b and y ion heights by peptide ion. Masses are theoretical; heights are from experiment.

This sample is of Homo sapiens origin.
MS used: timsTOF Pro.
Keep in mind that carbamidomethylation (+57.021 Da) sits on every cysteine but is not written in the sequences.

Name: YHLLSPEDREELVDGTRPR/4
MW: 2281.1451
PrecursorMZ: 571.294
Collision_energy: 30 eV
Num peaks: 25
272.172 12 y2
293.675 100 y5++
301.130 63 b2
400.722 48 y7++
414.214 31 b3
428.273 20 y3
457.264 60 y8++
521.786 32 y9++
527.298 24 b4
586.307 52 y10++
586.342 20 y5
614.330 34 b5
664.357 21 y11++
685.323 8 b11++
701.369 24 y6
721.871 24 y12++
786.392 23 y13++
800.437 38 y7
834.919 38 y14++
840.425 22 b7
848.912 46 b14++
878.435 21 y15++
913.521 25 y8
934.977 6 y16++
1042.564 13 y9

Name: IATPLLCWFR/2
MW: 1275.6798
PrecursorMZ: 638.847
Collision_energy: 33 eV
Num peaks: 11
286.176 43 b3
322.187 35 y2
383.229 30 b4
508.267 42 y3
668.297 100 y4
769.428 24 b7
781.381 86 y5
894.465 59 y6
991.518 73 y7
1092.566 8 y8
1163.603 48 y9

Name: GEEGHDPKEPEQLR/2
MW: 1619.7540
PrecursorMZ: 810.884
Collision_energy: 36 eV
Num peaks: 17
416.262 21 y3
510.194 25 b5
545.304 14 y4
625.221 100 b6
642.357 60 y5
722.274 8 b7
771.400 6 y6
850.369 12 b8
899.495 19 y7
979.412 15 b9
996.547 55 y8
1076.464 11 b10
1111.574 9 y9
1205.507 14 b11
1248.633 7 y10
1333.566 10 b12
1446.650 11 b13